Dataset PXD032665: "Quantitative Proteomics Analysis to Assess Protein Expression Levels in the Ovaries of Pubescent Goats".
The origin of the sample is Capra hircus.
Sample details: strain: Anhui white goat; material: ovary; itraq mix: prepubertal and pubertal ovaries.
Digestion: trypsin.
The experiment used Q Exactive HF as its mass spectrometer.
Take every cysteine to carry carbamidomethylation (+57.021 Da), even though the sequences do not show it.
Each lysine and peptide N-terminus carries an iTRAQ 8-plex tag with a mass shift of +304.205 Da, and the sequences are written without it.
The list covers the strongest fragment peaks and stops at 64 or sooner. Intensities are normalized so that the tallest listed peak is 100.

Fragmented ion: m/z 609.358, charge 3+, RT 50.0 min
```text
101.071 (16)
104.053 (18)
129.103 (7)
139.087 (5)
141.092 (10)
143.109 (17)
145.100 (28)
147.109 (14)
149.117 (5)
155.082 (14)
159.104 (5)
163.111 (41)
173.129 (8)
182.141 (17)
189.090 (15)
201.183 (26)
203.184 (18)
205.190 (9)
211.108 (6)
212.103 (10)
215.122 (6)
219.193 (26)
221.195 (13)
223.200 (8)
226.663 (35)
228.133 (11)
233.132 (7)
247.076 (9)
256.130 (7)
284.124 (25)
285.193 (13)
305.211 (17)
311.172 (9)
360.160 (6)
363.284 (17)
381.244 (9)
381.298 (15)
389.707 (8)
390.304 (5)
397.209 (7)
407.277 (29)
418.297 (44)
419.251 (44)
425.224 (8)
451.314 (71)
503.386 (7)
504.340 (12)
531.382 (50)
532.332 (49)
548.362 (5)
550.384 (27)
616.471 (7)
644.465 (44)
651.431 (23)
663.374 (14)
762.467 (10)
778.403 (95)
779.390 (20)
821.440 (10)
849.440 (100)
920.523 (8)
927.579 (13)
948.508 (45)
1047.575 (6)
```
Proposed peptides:
- NLMN(+0.98)AVVQTVK, 99%
Modifications: deamidation on N4; Calculated mass: 1825.0593 Da; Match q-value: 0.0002; Neutral mass: 1825.052 Da
Fragment matches: 849.440 -> b5; 778.403 -> b4; 451.314 -> y1; 532.332 -> b2; 948.508 -> b6; 419.251 -> b1; 550.384 -> y2; 651.431 -> y3; 104.053 -> immonium M; 305.211 -> intact tag; 101.071 -> immonium Q; 663.374 -> b3; 504.340 -> a2; 228.133 -> internal VQ; 762.467 -> y4-NH3; 821.440 -> a5; 381.244 -> y4-H2O++; 1047.575 -> b7; 360.160 -> internal LMN(+0.98)